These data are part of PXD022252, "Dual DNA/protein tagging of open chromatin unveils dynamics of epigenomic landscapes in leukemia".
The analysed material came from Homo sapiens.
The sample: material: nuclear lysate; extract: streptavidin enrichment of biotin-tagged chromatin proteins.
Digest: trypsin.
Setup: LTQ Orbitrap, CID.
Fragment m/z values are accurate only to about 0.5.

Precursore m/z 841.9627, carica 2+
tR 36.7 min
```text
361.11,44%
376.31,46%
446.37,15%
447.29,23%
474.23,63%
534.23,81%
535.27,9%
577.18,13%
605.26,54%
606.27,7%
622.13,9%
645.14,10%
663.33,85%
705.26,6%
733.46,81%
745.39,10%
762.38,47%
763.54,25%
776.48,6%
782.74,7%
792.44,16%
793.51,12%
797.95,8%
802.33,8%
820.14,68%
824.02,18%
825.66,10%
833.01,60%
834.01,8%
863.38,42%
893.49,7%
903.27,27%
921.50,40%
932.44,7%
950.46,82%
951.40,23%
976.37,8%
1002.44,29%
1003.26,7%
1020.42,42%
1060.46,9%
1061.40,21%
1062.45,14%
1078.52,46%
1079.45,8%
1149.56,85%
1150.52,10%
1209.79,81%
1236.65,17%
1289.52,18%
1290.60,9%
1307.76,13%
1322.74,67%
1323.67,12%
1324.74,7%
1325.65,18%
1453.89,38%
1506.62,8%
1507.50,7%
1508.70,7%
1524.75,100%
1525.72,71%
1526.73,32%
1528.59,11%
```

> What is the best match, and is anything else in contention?
1) (tmt)-MLMQSTVESAK(tmt) 0.99

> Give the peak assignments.
663.33	y4
1149.56	b8
950.46	y7
534.23	y3
733.46	b4
1322.74	y10
474.23	b2
833.01	prec-H2O 2+
605.26	b3
762.38	y5
1078.52	y8
376.31	y1
361.11	b1
863.38	y6
1020.42	b7
921.50	b6
1002.44	b7-H2O
763.54	y5 isotope
447.29	y2
951.40	y7 isotope
1061.40	y8-NH3
1289.52	b10-H2O
1236.65	b9
446.37	a2
1062.45	y8-NH3 isotope
577.18	a3
1323.67	y10 isotope
1150.52	b8 isotope
745.39	y5-NH3
535.27	y3 isotope
1060.46	y8-H2O
1079.45	y8 isotope
802.33	b5-H2O
932.44	y7-H2O
1003.26	b7-H2O isotope
606.27	b3 isotope
893.49	a6
705.26	a4

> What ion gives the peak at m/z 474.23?
m/z 474.23 represents b2, namely the first 2 residues (ML), charge 1+.